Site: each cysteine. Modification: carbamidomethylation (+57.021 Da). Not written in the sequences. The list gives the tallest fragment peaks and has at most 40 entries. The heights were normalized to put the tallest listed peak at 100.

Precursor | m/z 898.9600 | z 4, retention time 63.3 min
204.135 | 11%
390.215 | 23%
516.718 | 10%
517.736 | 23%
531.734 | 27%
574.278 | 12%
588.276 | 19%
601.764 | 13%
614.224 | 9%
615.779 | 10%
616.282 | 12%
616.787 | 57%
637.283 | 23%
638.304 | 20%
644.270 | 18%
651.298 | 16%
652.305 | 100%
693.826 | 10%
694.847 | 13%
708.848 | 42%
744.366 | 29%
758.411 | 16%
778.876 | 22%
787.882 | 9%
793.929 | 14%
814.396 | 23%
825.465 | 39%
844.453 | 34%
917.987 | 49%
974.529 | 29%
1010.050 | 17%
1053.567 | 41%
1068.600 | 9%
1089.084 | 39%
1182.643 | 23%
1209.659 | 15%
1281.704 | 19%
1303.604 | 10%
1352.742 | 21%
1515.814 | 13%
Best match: MTHHHPTGYLGALASALFTAYAVNSRPPLQWGK (confidence 90%)
PTMs: none | Molecular formula: C165H246N46O43S | Theoretical neutral mass: 3591.8198 Da | Error: -2.5 ppm | Explained intensity: 83% | Organism: Homo sapiens | Measured neutral mass: 3591.811 Da | Order taken from the database: M1-H5, P6-Y9, S25-R26, P27-Q30, G32-K33
Annotation:
652.31,b12²⁺
616.79,b11²⁺
917.99,y16²⁺
708.85,b13²⁺
1053.57,y19²⁺
1089.08,y20²⁺
825.47,y7
844.45,y15²⁺
974.53,y17²⁺
744.37,b14²⁺
531.73,b9²⁺
390.22,y3
814.40,b16-H2O²⁺
1182.64,y10
778.88,b15-H2O²⁺
1352.74,y12
588.28,b10²⁺
1281.70,y11
644.27,b5
1010.05,y18²⁺
758.41,y13²⁺
1209.66,y23²⁺
793.93,y14²⁺
1515.81,y13
616.28,a5
204.14,y2
1303.60,b12
787.88,b15²⁺
1068.60,y9

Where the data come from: The sample originates from Homo sapiens. The digesting enzyme was trypsin. The fragmentation method was HCD.